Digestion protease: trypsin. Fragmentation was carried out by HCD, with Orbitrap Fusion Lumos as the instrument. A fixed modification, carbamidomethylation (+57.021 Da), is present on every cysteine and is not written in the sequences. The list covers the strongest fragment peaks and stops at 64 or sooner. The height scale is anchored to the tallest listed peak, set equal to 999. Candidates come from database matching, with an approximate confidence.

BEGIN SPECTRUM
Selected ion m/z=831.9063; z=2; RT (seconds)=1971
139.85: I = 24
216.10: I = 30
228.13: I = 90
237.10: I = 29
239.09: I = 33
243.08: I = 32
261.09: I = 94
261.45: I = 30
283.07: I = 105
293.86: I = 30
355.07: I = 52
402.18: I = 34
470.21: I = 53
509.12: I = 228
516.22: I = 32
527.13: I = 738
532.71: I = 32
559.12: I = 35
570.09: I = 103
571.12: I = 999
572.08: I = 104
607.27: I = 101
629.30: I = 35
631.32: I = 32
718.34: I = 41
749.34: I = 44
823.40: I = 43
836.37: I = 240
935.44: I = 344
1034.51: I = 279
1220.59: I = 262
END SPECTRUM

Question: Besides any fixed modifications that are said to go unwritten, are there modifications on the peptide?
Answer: Modifications to report: none.

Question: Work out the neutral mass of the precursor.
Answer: The calculation (m/z − 1.00728) × 2 returns 1661.798 Da.

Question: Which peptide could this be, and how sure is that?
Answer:
1. INSQWVVSAAHCYK: confident, 99%

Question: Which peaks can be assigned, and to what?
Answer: 935.44 -> y8 | 1034.51 -> y9 | 1220.59 -> y10 | 836.37 -> y7 | 607.27 -> y4 | 228.13 -> b2 | 470.21 -> y3 | 749.34 -> y6 | 718.34 -> y12^2 | 629.30 -> b5 | 402.18 -> internal SQW | 516.22 -> internal NSQW